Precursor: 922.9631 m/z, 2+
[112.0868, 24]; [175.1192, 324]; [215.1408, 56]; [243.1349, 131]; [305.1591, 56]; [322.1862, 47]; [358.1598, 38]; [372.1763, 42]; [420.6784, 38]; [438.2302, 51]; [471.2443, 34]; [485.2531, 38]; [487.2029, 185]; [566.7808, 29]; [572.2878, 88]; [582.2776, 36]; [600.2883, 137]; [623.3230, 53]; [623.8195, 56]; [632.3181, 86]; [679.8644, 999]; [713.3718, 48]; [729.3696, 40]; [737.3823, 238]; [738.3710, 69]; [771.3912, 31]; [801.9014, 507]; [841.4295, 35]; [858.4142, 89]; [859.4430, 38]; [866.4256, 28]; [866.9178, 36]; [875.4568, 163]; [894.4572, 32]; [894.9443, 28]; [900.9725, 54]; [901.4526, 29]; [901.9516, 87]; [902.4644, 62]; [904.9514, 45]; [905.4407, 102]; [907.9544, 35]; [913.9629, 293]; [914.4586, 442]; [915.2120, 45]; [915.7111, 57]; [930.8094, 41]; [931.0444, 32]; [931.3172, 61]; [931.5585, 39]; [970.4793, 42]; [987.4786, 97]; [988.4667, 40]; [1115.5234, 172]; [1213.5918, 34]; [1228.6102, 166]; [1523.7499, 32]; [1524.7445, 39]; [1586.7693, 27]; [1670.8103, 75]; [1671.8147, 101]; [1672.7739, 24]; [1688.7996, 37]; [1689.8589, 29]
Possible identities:
- LEEDIIQESRFYFR [very strong, 99%]
Modifications: none | Measured neutral mass: 1843.912 Da | Residues the ladder does not order: S9-R10
Peak labels:
imm(R-NH3): 112.0868
y1: 175.1192
a2: 215.1408
b2: 243.1349
y2-NH3: 305.1591
y2: 322.1862
internal EDI: 358.1598
b3: 372.1763
internal EDII: 471.2443
y3: 485.2531
b4: 487.2029
y8^2+: 566.7808
b5-H2O: 582.2776
b5: 600.2883
y9^2+: 623.3230
y9^2+ iso1: 623.8195
y4: 632.3181
y10^2+: 679.8644
b6: 713.3718
y11^2+: 737.3823
y5-NH3: 771.3912
y12^2+: 801.9014
b7: 841.4295
y6-NH3: 858.4142
y13^2+: 866.4256
y6: 875.4568
precursor-H2O^2+: 913.9629
precursor-NH3^2+: 914.4586
b8: 970.4793
y7-NH3: 987.4786
y8-NH3: 1115.5234
b10: 1213.5918
y9-NH3: 1228.6102
b12: 1523.7499
b12 iso1: 1524.7445
b13: 1670.8103
b13 iso1: 1671.8147

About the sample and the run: Experimental condition: run type: standard. Fragment ions were generated by HCD. Sample: chemically synthesised peptides.